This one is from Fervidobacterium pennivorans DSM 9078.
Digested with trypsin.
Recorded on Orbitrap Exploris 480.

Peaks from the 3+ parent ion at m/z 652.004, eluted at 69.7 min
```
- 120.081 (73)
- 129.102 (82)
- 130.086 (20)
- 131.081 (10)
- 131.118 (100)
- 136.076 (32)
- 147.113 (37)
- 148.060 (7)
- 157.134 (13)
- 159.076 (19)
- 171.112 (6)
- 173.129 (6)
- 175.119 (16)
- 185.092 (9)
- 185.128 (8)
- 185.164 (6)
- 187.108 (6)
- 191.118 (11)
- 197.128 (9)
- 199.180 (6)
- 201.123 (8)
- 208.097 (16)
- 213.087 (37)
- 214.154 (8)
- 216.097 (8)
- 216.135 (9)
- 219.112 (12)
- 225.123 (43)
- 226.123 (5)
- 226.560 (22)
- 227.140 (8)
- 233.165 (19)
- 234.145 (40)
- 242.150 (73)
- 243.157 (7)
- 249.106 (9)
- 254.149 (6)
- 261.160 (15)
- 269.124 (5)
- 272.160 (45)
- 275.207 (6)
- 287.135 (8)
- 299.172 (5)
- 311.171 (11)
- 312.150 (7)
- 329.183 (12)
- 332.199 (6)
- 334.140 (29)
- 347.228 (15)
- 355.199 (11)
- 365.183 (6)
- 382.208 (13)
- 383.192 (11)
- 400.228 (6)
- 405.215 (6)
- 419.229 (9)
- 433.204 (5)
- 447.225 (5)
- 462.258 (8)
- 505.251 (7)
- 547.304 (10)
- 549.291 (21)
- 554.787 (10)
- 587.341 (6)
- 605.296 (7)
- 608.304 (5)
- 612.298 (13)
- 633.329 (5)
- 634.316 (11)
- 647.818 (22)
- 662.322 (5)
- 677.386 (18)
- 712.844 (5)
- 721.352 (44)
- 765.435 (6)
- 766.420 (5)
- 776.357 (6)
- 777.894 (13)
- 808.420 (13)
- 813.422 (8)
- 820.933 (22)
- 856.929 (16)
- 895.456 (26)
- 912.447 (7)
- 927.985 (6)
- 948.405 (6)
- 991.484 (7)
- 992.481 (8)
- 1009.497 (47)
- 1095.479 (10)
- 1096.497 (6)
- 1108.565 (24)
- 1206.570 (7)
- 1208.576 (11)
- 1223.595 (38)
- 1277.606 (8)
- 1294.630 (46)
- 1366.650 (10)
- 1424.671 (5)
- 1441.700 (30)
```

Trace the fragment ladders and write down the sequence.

Precursor at m/z 652.004 and 3+, hence neutral mass 1952.990 Da.

y ladder, starting at 19.018 for water plus a proton, read from the C-terminus:
y1 147.113: +128.095 = K
y2 234.145: +87.032 = S
y3 347.228: +113.083 = L/I
y4 462.258: +115.030 = D
y5 549.291: +87.033 = S
y6 677.386: +128.095 = K
y7 808.420: +131.034 = M
y8 895.456: +87.036 = S
y9 1009.497: +114.041 = N
y10 1108.565: +99.068 = V
y11 1223.595: +115.030 = D
y12 1294.630: +71.035 = A
y13 1441.700: +147.070 = F
Gap from the last y ion to MH+: 512.30 = a gap that this step does not resolve

From a start of one proton (1.007), the b ions read from the N-terminal end:
b2 242.150: +241.143 = a gap, perhaps L/I + Q
b3 329.183: +87.033 = S

Joining the ladders at b 329.183 and y 1441.700: 184.12 = a gap, perhaps A + L/I

What the steps support is <241.143>S<184.12>FADVNSMKSDLSK; they leave the rest open. I and L are not distinguished.

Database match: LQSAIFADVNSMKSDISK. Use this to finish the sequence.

LQ accounts for the 241.143 gap (calc. 241.143).
AI accounts for the 184.12 gap (calc. 184.121).
Total: 1952.988 Da calculated, 1952.990 Da from the precursor.

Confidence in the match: 99%
Marked peaks: 120.081: imm(F); 129.102: y1-H2O; 130.086: y1-NH3; 131.081: int(SA-CO); 147.113: y1; 157.134: int(AI-CO); 159.076: int(SA); 173.129: int(IS-CO); 185.128: int(AI); 191.118: int(FA-CO); 201.123: int(IS); 214.154: a2; 216.097: int(QS); 216.135: y2-H2O; 219.112: int(FA); 225.123: b2-NH3; 233.165: int(IF-CO); 234.145: y2; 242.150: b2; 254.149: int(SAI-H2O); 261.160: int(IF); 269.124: int(QSA-H2O); 272.160: int(SAI); 287.135: int(QSA); 311.171: b3-H2O; 329.183: b3; 332.199: int(AIF); 334.140: int(FAD); 347.228: y3; 382.208: b4-H2O; 383.192: b4-NH3; 419.229: int(SAIF); 433.204: int(FADV); 447.225: int(IFAD); 462.258: y4; 505.251: y9^2; 549.291: y5; 554.787: y10^2; 612.298: y11^2; 647.818: y12^2; 677.386: y6; 712.844: y13-NH3^2; 721.352: y13^2; 777.894: y14^2; 808.420: y7; 856.929: y16^2; 895.456: y8; 912.447: y17-NH3^2; 991.484: y9-H2O; 992.481: y9-H2O M+1; 1009.497: y9; 1108.565: y10; 1206.570: y11-NH3; 1223.595: y11; 1294.630: y12; 1424.671: y13-NH3; 1441.700: y13